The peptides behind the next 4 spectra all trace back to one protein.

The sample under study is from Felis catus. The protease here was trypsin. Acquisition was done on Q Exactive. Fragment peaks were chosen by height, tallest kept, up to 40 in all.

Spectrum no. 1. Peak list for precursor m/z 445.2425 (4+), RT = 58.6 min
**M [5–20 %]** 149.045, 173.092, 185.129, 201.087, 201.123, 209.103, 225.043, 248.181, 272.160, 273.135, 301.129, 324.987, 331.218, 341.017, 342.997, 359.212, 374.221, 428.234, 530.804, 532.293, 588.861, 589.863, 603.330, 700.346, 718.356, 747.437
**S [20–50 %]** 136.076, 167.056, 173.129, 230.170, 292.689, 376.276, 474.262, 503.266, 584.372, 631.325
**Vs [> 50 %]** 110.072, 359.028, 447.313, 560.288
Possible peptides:
- [TMT6plex]-ESGGASLAEYHAK[TMT6plex], probability 0.99
Ion assignments: H immonium = 110.072, Y immonium = 136.076, internal AE-CO = 173.092, internal SL-CO = 173.129, internal LA = 185.129, internal AE = 201.087, internal SL = 201.123, internal HA = 209.103, whole tag = 230.170, internal ASL = 272.160, internal YH-CO = 273.135, y3(2+) = 292.689, internal YH = 301.129, a1 = 331.218, b1 = 359.212, y4(2+) = 374.221, y1 = 376.276, b2-H2O = 428.234, y2 = 447.313, y6(2+) = 474.262, b3 = 503.266, y7(2+) = 530.804, a4 = 532.293, b4 = 560.288, y3 = 584.372, a5 = 603.330, b5 = 631.325, b6-H2O = 700.346, b6 = 718.356, y4 = 747.437

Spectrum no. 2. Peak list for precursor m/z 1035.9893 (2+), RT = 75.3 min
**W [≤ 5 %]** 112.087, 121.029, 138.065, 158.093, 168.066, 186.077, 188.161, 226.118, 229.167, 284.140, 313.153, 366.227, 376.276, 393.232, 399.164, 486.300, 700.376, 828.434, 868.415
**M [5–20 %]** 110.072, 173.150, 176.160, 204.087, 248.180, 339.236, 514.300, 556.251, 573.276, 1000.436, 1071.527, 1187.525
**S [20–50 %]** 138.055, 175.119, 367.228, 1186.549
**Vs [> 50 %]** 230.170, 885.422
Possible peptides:
- [TMT6plex]-HFWQQDDPQSPWDR, probability 0.99
Ion assignments: H immonium = 110.072, R-NH3 immonium = 112.087, y1-NH3 = 158.093, y1 = 175.119, internal PQ = 226.118, whole tag = 230.170, internal PW = 284.140, internal PQS = 313.153, a1 = 339.236, b1 = 367.228, internal PWD = 399.164, a2 = 486.300, b2 = 514.300, y4-NH3 = 556.251, y4 = 573.276, b3 = 700.376, b4 = 828.434, y7 = 885.422, y8 = 1000.436, b6 = 1071.527, b7 = 1186.549

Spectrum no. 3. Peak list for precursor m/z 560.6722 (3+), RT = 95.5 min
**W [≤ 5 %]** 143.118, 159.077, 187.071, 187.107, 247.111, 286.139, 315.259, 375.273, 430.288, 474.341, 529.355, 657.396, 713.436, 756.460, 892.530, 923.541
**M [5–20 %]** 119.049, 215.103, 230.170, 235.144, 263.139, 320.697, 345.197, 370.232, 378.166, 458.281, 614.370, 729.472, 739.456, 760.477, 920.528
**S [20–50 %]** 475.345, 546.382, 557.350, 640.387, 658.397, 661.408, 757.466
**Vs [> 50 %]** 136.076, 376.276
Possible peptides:
- [TMT6plex]-DLVTVYVDAVK[TMT6plex], probability 0.99
Ion assignments: Y immonium = 136.076, internal DA-CO = 159.077, internal DA = 187.071, internal VD-CO = 187.107, internal VD = 215.103, whole tag = 230.170, internal VY-CO = 235.144, internal VY = 263.139, internal VDA = 286.139, b1 = 345.197, y1 = 376.276, internal YVD = 378.166, a2 = 430.288, b2 = 458.281, y2 = 475.345, a3 = 529.355, y3 = 546.382, b3 = 557.350, b4-H2O = 640.387, b4 = 658.397, y4 = 661.408, a5 = 729.472, b5-H2O = 739.456, b5 = 757.466, y5 = 760.477, a6 = 892.530, b6 = 920.528, y6 = 923.541

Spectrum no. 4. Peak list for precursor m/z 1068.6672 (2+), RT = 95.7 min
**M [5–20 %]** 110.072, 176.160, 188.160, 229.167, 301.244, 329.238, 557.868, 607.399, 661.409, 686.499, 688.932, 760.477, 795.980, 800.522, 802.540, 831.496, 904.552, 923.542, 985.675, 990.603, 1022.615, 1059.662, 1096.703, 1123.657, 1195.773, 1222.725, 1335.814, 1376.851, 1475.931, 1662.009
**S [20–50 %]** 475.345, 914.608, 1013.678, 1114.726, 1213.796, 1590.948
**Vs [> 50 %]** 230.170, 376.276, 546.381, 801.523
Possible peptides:
- [TMT6plex]-VK[TMT6plex]DLVTVYVDAVK[TMT6plex], probability 0.99
Ion assignments: whole tag = 230.170, a1 = 301.244, b1 = 329.238, y1 = 376.276, y2 = 475.345, y3 = 546.381, b6(2+) = 557.868, b7(2+) = 607.399, y4 = 661.409, b2 = 686.499, b8(2+) = 688.932, y5 = 760.477, b10(2+) = 795.980, b3 = 801.523, b11(2+) = 831.496, y12(2+) = 904.552, b4 = 914.608, y6 = 923.542, a5 = 985.675, b5 = 1013.678, y7 = 1022.615, p-H2O(2+) = 1059.662, b6 = 1114.726, y8 = 1123.657, b7-H2O = 1195.773, b7 = 1213.796, y9 = 1222.725, y10 = 1335.814, b8 = 1376.851, b9 = 1475.931, b10 = 1590.948

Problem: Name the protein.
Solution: Apolipoprotein A-I (APOA1, A0ABI7YH13).

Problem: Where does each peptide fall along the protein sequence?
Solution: HFWQQDDPQSPWDR (70-83), VKDLVTVYVDAVK (84-96), DLVTVYVDAVK (86-96), ESGGASLAEYHAK (256-268).

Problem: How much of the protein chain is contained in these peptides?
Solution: The peptides include 40 of the 316 residues of the protein (13%).